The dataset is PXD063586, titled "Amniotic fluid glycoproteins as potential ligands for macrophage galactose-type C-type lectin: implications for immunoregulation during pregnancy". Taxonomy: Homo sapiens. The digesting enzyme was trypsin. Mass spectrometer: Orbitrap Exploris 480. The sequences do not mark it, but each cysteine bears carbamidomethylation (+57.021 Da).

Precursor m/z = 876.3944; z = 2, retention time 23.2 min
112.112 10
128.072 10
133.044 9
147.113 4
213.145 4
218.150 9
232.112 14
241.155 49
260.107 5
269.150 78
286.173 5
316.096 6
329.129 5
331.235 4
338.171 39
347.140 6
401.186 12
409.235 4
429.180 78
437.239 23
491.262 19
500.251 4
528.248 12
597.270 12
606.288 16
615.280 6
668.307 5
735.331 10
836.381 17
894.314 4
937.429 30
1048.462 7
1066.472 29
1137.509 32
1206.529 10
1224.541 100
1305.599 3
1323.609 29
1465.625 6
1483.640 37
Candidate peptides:
- (+26)-IECVSAETTEDCIAK	favoured
Measured neutral mass: 1750.774 Da
Annotation:
a1 112.11
immonium C(cam) 133.04
y1 147.11
y2 218.15
int. CV-CO 232.11
a2 241.16
int. CV 260.11
b2 269.15
int. CVS-H2O 329.13
y3 331.24
int. CVS 347.14
a3 401.19
b3 429.18
y4 491.26
a4 500.25
b4 528.25
b5-H2O 597.27
y5 606.29
b5 615.28
b6-H2O 668.31
y6 735.33
y7 836.38
y8 937.43
y9-H2O 1048.46
y9 1066.47
y10 1137.51
y11-H2O 1206.53
y11 1224.54
y12-H2O 1305.60
y12 1323.61
y13-H2O 1465.63
y13 1483.64